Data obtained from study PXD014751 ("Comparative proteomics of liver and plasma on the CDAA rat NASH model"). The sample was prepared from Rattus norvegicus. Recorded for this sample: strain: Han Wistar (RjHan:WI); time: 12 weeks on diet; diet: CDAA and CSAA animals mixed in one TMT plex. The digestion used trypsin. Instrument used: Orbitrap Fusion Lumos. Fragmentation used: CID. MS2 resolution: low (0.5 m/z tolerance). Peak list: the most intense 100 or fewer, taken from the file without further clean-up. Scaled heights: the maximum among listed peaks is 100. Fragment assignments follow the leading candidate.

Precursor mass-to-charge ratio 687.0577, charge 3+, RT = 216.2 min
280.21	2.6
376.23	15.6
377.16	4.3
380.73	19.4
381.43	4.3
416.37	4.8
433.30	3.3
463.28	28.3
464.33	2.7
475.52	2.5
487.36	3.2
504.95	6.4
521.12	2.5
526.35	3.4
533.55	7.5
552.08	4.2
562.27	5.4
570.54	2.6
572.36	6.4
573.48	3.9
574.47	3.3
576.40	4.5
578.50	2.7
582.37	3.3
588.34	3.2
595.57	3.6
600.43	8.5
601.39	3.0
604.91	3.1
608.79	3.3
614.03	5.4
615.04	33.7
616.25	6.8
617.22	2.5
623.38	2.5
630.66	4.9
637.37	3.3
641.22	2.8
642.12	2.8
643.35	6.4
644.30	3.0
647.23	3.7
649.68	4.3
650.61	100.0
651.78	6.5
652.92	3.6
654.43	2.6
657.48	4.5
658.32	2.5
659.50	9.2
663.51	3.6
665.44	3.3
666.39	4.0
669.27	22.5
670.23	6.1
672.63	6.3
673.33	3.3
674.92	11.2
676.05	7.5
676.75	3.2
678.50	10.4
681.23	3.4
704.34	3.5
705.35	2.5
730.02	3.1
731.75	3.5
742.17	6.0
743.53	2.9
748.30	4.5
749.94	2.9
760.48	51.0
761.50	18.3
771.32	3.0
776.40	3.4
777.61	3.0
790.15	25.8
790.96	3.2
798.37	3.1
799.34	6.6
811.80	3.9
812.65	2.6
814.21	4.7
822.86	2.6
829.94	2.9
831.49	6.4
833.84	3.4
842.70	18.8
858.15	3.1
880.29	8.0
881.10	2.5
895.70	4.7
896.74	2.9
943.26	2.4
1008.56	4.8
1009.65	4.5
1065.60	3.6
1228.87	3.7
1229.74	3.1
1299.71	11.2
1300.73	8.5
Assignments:
376.23,y1
463.28,y2
576.40,y3
760.48,y5
380.73,y5^2
831.49,y6
1008.56,b8
1065.60,b9
615.04,b10^2
1299.71,b11
650.61,b11^2
842.70,b15^2
673.33,b5-H2O
790.15,b14-H2O^2
464.33,y2 M+1
761.50,y5 M+1
1300.73,b11 M+1
Best hit: [TMT6plex]-FLGSGGFIGYAPSLSK[TMT6plex]
Estimated probability: 99%
Precursor mass error: -2.1 ppm
Matched intensity: 49%
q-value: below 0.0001
Taxon: Rattus norvegicus
Measured neutral mass: 2058.151 Da